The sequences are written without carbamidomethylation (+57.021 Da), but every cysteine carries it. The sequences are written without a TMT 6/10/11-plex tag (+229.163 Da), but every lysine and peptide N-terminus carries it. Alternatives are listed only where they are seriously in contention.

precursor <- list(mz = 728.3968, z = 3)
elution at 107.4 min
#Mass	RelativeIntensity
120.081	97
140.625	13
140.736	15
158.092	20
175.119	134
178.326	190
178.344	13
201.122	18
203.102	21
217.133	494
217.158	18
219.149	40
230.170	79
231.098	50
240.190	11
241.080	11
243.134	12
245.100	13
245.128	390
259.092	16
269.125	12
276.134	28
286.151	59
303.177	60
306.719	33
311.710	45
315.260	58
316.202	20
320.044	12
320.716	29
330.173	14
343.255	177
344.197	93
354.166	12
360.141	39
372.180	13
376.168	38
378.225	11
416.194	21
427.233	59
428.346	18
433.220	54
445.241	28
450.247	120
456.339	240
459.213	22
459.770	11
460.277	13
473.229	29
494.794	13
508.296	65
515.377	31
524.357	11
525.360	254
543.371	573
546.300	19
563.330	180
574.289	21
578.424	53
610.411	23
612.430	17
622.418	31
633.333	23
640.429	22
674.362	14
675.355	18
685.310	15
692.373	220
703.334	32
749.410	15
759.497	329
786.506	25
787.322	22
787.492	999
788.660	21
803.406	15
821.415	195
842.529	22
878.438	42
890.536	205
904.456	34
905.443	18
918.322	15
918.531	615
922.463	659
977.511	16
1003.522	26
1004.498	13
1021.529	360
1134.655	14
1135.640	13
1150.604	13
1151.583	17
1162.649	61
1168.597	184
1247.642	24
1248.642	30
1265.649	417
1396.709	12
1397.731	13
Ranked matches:
1) LLSPFMPFVTEELFQR 99%
Modified residues: only the fixed ones | Intensity explained: 88% | Bond coverage: 15 of 15 | Source protein: Valine--tRNA ligase (VARS1, P26640) | Position in protein: 1059-1074 | Species: Homo sapiens | Precursor neutral mass: 2182.169 Da | Stretches of unproven order: none
Peak labels:
m/z 120.08: Imm-F
m/z 158.09: y1-NH3
m/z 175.12: y1
m/z 201.12: int. LS
m/z 203.10: int. TE-CO
m/z 217.13: int. PF-CO
m/z 230.17: intact tag
m/z 231.10: int. TE
m/z 241.08: int. EE-H2O
m/z 243.13: int. EL
m/z 245.13: int. PF
m/z 259.09: int. EE
m/z 276.13: int. FQ
m/z 286.15: y2-NH3
m/z 303.18: y2
m/z 315.26: a1
m/z 343.26: b1
m/z 344.20: int. PFV
m/z 360.14: int. TEE
m/z 376.17: int. PFM
m/z 428.35: a2
m/z 433.22: y3-NH3
m/z 445.24: int. LSPF
m/z 450.25: y3
m/z 456.34: b2
m/z 515.38: a3
m/z 525.36: b3-H2O
m/z 543.37: b3
m/z 546.30: y4-NH3
m/z 563.33: y4
m/z 574.29: int. PFVTE
m/z 612.43: a4
m/z 622.42: b4-H2O
m/z 633.33: y10^2+
m/z 640.43: b4
m/z 674.36: y5-H2O
m/z 675.36: y5-NH3
m/z 692.37: y5
m/z 703.33: int. PFVTEE
m/z 759.50: a5
m/z 787.49: b5
m/z 803.41: y6-H2O
m/z 821.42: y6
m/z 890.54: a6
m/z 904.46: y7-H2O
m/z 905.44: y7-NH3
m/z 918.53: b6
m/z 922.46: y7
m/z 1003.52: y8-H2O
m/z 1004.50: y8-NH3
m/z 1021.53: y8
m/z 1134.66: a8
m/z 1150.60: y9-H2O
m/z 1151.58: y9-NH3
m/z 1162.65: b8
m/z 1168.60: y9
m/z 1247.64: y10-H2O
m/z 1248.64: y10-NH3
m/z 1265.65: y10
m/z 1396.71: y11

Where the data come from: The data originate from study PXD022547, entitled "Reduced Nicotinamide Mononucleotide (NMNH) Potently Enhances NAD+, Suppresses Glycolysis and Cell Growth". Taxonomy: Homo sapiens. The protease used was trypsin. Precursors were fragmented using HCD; instrument: Orbitrap Fusion Lumos.